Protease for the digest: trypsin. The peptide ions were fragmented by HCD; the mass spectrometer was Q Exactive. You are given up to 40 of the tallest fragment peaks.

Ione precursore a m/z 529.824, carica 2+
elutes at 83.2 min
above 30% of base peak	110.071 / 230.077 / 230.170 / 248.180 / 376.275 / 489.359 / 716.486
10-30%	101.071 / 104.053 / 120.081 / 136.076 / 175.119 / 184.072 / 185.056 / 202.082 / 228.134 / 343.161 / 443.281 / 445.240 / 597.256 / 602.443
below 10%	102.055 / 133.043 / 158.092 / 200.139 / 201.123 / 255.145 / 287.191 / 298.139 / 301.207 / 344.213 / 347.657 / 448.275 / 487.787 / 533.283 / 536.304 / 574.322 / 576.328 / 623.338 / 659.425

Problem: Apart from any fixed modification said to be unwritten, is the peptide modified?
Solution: Yes, it is modified: a TMT 6/10/11-plex tag on K7.

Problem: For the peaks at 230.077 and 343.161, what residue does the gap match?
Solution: The spacing comes out at 113.084. That corresponds to leucine or isoleucine (L/I), residue mass 113.084.

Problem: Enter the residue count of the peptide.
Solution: The peptide is 7 residues long.

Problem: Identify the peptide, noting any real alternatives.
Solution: NDINLLK(tmt), very strong

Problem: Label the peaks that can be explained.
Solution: y_1 376.275, y_2 489.359, y_3 602.443, y_4 716.486, b_2 230.077, b_3 343.161, a_2 202.082, intact tag 230.170